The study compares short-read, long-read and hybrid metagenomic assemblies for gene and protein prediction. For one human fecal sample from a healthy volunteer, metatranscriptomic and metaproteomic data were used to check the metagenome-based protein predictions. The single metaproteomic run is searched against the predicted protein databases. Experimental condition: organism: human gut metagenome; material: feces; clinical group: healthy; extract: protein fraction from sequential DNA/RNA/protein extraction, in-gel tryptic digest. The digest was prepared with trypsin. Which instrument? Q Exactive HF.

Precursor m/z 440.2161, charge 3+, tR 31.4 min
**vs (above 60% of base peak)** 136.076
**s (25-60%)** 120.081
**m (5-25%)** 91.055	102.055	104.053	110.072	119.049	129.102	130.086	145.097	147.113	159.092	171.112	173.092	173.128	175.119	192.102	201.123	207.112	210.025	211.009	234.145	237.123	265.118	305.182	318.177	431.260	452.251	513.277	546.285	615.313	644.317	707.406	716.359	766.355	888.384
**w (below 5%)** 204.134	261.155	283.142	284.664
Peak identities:
- 147.113: y1
- 204.134: y2
- 261.155: y3
- 318.177: y4
- 431.260: y5
- 546.285: y6
- 513.277: b5
- 644.317: b6
- 888.384: b8
- 129.102: y1-18
- 130.086: y1-17
- 102.055: Imm-E
- 104.053: Imm-M
Possible sequences:
1) GRIEGMEDIGGGK [strong, 90%]
Monoisotopic mass: 1317.6347 Da
Precursor mass error: -6.2 ppm
Matched intensity: 26%
Order taken from the database: G1-G5